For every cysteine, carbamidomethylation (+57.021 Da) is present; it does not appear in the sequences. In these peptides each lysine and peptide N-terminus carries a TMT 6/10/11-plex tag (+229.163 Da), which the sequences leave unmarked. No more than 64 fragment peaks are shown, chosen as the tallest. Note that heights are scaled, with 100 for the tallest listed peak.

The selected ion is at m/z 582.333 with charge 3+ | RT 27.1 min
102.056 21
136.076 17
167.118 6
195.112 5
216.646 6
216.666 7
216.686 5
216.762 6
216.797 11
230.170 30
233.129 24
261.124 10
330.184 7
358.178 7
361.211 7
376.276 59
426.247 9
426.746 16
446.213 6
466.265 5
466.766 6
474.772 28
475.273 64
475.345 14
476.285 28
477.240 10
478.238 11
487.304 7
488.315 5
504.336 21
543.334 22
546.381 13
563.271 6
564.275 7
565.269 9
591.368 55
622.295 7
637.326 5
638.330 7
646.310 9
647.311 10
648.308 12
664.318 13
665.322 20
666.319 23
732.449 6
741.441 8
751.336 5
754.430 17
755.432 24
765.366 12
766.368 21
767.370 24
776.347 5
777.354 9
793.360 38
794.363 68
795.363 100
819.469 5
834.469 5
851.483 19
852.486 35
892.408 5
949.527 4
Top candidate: ALEPTGQSGEAVK
Match confidence: high
Elemental formula: C70[13C]8H131N17[15N]2O25
Explained intensity: 16%
Bonds covered: 7 of 12
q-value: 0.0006
Order not shown by the fragments: A1-E3, P4-T5, G6-Q7, G9-E10
Peak labels: 102.056 (imm. E), 230.170 (tag ion), 376.276 (y1), 475.345 (y2), 543.334 (b3), 546.381 (y3), 732.449 (y5), 741.441 (b5), 819.469 (y6)
Probable second peptide in the scan: MDSTEPPYSQK, 3+, precursor 580.97. Ions: 504.336 (y2), 563.271 (b3), 591.368 (y3), 664.318 (b4), 754.430 (y4), 793.360 (b5), 851.483 (y5)

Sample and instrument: Taxon: Rattus norvegicus. Experimental condition: material: adenohypophysis; multiplexed conditions: negative control and GnRH (gonadorelin) treated. The digest was prepared with trypsin. Data were collected with HCD fragmentation on Q Exactive HF.